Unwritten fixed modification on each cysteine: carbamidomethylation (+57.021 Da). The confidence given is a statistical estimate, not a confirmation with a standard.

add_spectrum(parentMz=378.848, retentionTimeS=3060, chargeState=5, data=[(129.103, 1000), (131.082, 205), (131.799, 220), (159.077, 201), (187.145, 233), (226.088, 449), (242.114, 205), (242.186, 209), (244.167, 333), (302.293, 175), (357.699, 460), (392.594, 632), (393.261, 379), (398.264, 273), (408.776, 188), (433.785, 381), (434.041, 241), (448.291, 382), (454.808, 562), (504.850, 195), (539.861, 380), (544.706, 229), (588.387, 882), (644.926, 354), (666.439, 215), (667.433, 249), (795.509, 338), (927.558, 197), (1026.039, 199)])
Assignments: [(244.167, "y2"), (667.433, "y6"), (398.264, "y7++"), (454.808, "y8++"), (539.861, "y10++"), (588.387, "y11++"), (392.594, "y11+++"), (644.926, "y12++"), (159.077, "b2"), (129.103, "y1-H2O"), (242.114, "b3-H2O"), (131.082, "a2"), (242.186, "int. IK")]
Assignment: TGTTIKIPAVIKGRPIPK, 90%
Theoretical neutral mass: 1889.1826 Da
Share of listed intensity explained: 55%
Cleavages seen: 8 of 17
Taxon: Pogona vitticeps
Stretches of unproven order: T1-G2, T3-K6, A9-V10, G13-I16, P17-K18

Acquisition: Species listed for the study: Anolis carolinensis and Pogona vitticeps. Sample details: material: back skin. Peptides were generated by digestion with trypsin. Data were collected with HCD fragmentation on Orbitrap Exploris 480.